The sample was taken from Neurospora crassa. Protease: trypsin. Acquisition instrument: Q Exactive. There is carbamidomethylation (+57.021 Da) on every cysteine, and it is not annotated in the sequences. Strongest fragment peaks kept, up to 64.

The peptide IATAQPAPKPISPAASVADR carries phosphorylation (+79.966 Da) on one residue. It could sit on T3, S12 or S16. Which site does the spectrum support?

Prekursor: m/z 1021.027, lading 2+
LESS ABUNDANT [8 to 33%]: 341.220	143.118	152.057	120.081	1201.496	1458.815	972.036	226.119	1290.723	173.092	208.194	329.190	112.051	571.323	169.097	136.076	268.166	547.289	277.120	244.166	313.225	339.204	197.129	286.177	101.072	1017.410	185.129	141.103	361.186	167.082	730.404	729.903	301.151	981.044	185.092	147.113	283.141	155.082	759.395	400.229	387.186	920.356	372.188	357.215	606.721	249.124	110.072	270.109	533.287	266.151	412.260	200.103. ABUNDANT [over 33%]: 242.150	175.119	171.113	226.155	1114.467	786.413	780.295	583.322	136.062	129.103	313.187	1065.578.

Evidence: y5 at 547.289 and y8 at 786.413. Fits S12. Does not fit S16. Evidence: b3 at 286.177 and b4 at 357.215. Fits S12. Does not fit T3. Assigned site S12: IATAQPAPKPIS(+79.97)PAASVADR.

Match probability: 99%
Explained peaks: y1 175.119; y3 361.186; y5 547.289; y8 786.413; b2 185.129; b3 286.177; b4 357.215; y11-H3PO4 1065.578; y11-H3PO4++ 533.287; y13-H3PO4 1290.723; y15-H3PO4 1458.815; y15-H3PO4++ 729.903; b3-H2O 268.166; b4-H2O 339.204; p-H3PO4++ 972.036; int PAP 266.151; int TAQ-H2O 283.141; int TAQ 301.151; int ATAQ 372.188; Q immonium 101.072; y15-H3PO4++ iso1 730.404